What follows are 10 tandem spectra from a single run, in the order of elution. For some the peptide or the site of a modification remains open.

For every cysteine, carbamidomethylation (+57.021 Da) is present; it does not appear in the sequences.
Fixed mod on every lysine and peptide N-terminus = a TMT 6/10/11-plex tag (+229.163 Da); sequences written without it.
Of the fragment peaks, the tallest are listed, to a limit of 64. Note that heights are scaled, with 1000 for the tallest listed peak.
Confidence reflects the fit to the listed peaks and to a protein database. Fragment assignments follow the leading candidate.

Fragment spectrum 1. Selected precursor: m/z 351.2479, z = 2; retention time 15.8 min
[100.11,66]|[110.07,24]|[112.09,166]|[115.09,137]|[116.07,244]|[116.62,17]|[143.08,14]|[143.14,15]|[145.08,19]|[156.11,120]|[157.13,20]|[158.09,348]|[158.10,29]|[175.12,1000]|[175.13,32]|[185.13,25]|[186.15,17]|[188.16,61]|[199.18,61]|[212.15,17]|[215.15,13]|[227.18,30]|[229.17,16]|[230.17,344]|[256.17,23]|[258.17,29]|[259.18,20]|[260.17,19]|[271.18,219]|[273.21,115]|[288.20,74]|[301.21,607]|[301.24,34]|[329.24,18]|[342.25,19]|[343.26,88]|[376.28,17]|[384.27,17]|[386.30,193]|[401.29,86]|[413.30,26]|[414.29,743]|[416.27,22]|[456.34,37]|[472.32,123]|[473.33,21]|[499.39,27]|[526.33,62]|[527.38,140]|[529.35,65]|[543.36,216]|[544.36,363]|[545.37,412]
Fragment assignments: none made
Top candidate: no confident match

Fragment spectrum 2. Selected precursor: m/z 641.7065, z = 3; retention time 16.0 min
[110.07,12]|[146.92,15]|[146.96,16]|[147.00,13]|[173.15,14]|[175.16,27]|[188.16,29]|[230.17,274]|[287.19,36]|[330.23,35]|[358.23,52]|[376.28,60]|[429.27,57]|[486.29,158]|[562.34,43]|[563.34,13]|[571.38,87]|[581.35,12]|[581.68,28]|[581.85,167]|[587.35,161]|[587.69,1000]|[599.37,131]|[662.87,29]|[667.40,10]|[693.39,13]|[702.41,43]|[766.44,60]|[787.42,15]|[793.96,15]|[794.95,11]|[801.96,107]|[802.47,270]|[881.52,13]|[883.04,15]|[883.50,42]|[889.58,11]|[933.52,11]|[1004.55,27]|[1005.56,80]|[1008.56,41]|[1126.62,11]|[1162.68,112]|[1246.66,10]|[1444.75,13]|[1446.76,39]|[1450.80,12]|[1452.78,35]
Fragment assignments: none made
Top candidate: unidentified

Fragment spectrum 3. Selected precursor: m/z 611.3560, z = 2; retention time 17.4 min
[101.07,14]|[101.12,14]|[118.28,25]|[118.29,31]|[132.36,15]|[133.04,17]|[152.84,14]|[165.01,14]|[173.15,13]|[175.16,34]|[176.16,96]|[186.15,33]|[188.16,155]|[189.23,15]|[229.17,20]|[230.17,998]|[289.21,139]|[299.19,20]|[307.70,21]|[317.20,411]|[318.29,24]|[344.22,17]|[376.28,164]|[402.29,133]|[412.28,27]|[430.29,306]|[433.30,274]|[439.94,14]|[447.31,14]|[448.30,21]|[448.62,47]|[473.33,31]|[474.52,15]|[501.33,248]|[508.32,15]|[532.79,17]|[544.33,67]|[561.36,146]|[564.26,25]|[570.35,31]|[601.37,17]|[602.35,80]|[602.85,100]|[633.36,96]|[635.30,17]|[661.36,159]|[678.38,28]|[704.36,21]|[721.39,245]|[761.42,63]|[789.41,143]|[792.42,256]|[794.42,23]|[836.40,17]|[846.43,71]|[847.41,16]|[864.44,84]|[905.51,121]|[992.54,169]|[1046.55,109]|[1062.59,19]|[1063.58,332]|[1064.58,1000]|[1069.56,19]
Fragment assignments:
376.28,y1+
433.30,y2+
561.36,y3+
905.51,y6+
317.20,b1+
661.36,b4+
789.41,b5+
846.43,b6+
544.33,y3-NH3+
289.21,a1+
633.36,a4+
761.42,a5+
602.35,prec-H2O++
602.85,prec-NH3++
101.07,Q immonium
230.17,whole tag
Top candidate: SWASQGK
Estimated confidence: 30%
Lower-ranked matches: something else, 70%

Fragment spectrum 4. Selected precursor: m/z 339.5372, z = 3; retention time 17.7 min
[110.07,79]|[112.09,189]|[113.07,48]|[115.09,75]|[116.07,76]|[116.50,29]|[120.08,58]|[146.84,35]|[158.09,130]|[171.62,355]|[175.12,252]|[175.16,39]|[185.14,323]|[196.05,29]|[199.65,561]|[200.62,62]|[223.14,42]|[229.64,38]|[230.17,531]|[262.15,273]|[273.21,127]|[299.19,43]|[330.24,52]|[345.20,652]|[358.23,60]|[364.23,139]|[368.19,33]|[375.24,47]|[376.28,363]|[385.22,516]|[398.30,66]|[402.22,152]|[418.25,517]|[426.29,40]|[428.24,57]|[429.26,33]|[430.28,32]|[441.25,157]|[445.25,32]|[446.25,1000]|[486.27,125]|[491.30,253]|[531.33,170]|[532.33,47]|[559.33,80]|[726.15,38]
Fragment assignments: none made
Top candidate: no confident match

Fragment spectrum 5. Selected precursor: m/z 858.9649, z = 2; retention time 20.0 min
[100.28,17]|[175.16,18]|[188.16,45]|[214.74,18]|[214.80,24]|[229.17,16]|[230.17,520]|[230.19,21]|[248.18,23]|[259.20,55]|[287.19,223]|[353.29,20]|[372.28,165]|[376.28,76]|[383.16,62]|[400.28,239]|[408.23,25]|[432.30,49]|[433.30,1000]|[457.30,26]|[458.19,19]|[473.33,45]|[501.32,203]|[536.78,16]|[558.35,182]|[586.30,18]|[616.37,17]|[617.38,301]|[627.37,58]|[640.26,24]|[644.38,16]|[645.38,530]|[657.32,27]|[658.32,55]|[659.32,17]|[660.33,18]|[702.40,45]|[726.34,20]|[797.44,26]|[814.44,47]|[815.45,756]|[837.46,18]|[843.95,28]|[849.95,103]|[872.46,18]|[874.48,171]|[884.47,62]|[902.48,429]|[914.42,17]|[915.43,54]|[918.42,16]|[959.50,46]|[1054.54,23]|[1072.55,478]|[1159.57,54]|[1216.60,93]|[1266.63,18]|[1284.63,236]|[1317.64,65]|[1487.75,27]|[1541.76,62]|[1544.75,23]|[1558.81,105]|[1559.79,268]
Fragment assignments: none made
Top candidate: unidentified

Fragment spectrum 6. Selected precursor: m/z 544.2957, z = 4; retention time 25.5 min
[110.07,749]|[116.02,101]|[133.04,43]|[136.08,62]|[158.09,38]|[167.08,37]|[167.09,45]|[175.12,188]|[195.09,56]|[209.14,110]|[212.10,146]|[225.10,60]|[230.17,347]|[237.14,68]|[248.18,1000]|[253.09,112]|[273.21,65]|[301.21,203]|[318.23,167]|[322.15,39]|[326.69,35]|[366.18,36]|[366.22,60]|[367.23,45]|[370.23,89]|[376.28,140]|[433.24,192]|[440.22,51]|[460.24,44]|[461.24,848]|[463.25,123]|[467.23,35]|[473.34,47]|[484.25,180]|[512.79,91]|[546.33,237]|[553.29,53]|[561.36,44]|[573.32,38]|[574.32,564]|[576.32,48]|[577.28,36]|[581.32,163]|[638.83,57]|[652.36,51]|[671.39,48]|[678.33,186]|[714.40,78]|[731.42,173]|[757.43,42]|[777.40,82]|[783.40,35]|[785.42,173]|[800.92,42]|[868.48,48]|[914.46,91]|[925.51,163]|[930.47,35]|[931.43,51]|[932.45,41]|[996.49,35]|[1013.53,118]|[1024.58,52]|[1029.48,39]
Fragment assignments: none made
Top candidate: unknown

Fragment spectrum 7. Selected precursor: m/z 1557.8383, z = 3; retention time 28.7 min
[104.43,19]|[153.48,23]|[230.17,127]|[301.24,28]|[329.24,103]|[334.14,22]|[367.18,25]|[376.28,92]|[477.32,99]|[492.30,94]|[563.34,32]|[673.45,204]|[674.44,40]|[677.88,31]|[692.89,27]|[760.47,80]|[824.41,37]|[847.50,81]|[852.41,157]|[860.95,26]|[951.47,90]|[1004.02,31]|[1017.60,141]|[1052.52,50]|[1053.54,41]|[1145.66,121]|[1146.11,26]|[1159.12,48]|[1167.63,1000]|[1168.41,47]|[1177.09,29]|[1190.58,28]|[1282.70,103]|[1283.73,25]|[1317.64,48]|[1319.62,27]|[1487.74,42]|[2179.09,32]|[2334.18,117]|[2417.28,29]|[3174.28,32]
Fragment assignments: none made
Top candidate: no confident match

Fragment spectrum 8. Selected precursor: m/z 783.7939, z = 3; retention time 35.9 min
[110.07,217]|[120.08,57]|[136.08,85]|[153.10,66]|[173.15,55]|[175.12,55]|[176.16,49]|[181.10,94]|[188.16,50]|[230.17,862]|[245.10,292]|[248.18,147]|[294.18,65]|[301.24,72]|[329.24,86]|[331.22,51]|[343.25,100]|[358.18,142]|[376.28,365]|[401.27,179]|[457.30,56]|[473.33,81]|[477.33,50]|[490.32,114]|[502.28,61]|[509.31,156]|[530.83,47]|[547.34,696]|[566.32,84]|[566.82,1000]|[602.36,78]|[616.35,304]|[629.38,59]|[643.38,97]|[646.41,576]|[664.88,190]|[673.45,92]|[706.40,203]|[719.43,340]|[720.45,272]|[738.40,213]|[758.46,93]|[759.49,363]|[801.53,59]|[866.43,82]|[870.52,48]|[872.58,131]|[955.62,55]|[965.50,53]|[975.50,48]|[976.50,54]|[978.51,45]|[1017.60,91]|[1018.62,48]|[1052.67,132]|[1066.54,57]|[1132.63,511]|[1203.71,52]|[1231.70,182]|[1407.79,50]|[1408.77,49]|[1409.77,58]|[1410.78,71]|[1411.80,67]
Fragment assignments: none made
Top candidate: no peptide assigned
Seems to contain ions of: VKDTDDVPM[Oxidation]ILVGNK, charge 3, m/z 783.12; its peaks: y1+ 376.28, y2+ 490.32, y3+ 547.34, y4+ 646.41, y5+ 759.49, y6+ 872.58, b5+ 1017.60, b6+ 1132.63, b7+ 1231.70

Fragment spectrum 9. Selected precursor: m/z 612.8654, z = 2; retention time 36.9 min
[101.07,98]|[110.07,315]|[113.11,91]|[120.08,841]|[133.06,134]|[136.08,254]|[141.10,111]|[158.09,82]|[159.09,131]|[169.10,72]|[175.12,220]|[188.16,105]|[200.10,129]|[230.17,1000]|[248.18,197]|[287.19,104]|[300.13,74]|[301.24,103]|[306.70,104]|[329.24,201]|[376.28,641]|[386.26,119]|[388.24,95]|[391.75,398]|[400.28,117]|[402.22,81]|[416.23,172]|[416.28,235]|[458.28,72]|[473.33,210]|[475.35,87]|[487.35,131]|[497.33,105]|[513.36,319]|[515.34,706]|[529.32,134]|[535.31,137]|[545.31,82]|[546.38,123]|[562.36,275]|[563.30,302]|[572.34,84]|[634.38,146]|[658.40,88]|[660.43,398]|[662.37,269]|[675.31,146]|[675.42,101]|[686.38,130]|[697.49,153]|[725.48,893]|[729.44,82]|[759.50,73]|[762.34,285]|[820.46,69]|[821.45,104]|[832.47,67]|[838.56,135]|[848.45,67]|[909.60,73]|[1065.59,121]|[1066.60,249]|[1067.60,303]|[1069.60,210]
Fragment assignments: none made
Top candidate: unassigned

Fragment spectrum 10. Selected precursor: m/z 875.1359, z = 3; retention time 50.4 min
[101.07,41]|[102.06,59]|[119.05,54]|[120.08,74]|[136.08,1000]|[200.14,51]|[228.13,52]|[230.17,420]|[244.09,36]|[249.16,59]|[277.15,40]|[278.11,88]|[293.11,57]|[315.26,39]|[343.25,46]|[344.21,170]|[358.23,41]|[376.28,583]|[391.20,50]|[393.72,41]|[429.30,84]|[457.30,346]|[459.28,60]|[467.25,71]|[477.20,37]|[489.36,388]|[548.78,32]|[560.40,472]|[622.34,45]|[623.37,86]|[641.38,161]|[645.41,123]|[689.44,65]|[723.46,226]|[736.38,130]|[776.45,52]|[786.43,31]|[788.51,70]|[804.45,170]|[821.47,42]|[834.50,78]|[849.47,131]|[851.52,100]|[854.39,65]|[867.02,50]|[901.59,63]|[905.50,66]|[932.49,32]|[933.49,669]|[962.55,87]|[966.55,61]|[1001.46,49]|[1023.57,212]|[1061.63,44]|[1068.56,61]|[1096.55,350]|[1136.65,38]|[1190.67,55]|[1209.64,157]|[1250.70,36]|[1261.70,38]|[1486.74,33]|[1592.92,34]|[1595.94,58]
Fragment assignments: none made
Top candidate: no peptide assigned

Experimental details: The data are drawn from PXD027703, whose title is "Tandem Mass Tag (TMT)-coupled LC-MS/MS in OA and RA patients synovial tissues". Biological source: Homo sapiens. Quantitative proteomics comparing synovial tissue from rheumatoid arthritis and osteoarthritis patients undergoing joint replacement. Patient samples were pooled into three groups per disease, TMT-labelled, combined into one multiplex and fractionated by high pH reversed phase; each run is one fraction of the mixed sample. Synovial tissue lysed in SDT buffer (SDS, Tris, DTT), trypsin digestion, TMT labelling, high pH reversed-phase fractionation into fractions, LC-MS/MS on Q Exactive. Conditions of this sample: run type: fraction series; material: synovial tissue; mixed groups: rheumatoid arthritis pools and osteoarthritis pools; extract: high pH reversed-phase peptide fraction. Proteins were digested with trypsin. Instrument: Q Exactive; fragmentation: HCD.